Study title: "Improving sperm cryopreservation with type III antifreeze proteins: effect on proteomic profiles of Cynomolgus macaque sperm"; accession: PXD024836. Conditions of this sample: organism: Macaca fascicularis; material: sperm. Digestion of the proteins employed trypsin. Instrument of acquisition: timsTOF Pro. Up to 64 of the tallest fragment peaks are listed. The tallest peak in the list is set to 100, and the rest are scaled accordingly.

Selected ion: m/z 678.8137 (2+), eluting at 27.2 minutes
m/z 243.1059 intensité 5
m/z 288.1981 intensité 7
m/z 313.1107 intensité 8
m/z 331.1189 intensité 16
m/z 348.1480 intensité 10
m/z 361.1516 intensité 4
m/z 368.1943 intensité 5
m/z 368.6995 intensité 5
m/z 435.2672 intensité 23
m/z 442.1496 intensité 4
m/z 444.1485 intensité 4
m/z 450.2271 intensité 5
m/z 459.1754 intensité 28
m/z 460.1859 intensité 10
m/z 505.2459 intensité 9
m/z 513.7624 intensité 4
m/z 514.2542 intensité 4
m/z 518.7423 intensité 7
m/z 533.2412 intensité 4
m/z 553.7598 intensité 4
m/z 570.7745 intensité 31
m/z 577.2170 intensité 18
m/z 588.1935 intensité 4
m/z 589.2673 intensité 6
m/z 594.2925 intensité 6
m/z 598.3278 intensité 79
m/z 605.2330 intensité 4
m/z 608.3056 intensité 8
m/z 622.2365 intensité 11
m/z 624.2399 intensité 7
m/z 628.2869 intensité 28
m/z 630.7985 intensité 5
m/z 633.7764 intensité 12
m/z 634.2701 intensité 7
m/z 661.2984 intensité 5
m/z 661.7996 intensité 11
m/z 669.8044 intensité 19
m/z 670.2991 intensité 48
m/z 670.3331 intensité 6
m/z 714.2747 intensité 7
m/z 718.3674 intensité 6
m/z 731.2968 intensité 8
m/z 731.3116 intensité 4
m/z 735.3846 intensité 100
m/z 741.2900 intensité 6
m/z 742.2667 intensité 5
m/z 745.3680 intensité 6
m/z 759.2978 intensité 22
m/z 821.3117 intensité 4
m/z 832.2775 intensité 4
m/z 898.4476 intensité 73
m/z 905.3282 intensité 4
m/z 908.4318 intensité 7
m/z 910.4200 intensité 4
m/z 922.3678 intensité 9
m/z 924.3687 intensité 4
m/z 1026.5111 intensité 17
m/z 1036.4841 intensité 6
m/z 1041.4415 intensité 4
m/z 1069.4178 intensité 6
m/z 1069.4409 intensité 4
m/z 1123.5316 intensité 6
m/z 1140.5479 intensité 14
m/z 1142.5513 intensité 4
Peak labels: 288.1981 -> y2+, 435.2672 -> y3+, 598.3278 -> y4+, 735.3846 -> y5+, 368.1943 -> y5++, 898.4476 -> y6+, 1026.5111 -> y7+, 513.7624 -> y7++, 1140.5479 -> y8+, 570.7745 -> y8++, 628.2869 -> y9++, 331.1189 -> b3+, 459.1754 -> b4+, 622.2365 -> b5+, 759.2978 -> b6+, 922.3678 -> b7+, 1069.4409 -> b8+, 718.3674 -> y5-NH3+, 505.2459 -> y7-NH3++, 1123.5316 -> y8-NH3+, 313.1107 -> b3-H2O+, 442.1496 -> b4-NH3+, 741.2900 -> b6-H2O+, 742.2667 -> b6-NH3+, 905.3282 -> b7-NH3+, 669.8044 -> prec-H2O++, 670.2991 -> prec-NH3++, 243.1059 -> int NQ
Sequence: TDNQYHYFLR - 0.99
PTMs: none
Share of listed intensity explained: 73%
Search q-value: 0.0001
Precursor neutral mass: 1355.613 Da
Specificity: one end was not made by the enzyme
Order taken from the database: L9-R10